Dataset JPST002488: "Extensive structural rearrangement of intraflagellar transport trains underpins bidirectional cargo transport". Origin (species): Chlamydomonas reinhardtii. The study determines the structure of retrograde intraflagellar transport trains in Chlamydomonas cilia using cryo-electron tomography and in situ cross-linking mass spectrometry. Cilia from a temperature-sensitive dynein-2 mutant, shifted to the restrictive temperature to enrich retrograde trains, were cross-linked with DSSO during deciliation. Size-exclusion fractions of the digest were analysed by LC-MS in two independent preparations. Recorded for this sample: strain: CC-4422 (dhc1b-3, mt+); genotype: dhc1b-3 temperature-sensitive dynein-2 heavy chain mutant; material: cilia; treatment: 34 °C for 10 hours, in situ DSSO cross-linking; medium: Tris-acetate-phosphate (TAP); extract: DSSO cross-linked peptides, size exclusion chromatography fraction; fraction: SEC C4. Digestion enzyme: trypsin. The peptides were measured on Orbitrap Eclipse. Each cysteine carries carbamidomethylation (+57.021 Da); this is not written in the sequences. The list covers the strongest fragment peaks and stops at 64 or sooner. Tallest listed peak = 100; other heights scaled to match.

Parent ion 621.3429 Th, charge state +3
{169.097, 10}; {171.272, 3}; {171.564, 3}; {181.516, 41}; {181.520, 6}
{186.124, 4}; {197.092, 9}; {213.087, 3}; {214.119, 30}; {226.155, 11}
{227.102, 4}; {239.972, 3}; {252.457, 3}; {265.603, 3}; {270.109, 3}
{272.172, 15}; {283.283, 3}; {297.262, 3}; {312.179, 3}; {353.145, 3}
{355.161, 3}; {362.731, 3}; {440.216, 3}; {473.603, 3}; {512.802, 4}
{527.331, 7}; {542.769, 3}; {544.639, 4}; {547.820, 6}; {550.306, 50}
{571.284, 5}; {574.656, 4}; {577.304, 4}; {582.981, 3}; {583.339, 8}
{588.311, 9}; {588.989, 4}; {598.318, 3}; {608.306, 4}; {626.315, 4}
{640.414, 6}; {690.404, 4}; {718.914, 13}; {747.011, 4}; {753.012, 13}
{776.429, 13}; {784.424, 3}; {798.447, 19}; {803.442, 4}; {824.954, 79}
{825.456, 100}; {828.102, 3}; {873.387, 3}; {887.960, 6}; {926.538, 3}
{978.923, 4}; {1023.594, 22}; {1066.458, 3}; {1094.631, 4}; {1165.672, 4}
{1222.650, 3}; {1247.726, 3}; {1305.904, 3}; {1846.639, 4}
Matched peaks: 588.311 is y5+; 798.447 is y7+ +PI; 926.538 is y8+ +K; 1023.594 is y9+ +P; 1094.631 is y10+ +A; 547.820 is y10++; 1165.672 is y11+ +A; 583.339 is y11++; 690.404 is y13++ +TL; 718.914 is y14++ +G; 776.429 is y15++ +D; 824.954 is y16++ +P; 550.306 is y16+++; 214.119 is b2+ +VN; 571.284 is y5-NH3+; 197.092 is b2-NH3+; 186.124 is a2+; 270.109 is internal-PDG; 825.456 is y16++ M+1
Rank 1: VNPDGTLAAPKPIPTNTR
Confidence: 99%
Other possibilities: none
PTMs: none
Calculated monoisotopic mass: 1861.0058 Da
Precursor error: +0.6 ppm
Explained intensity: 62%
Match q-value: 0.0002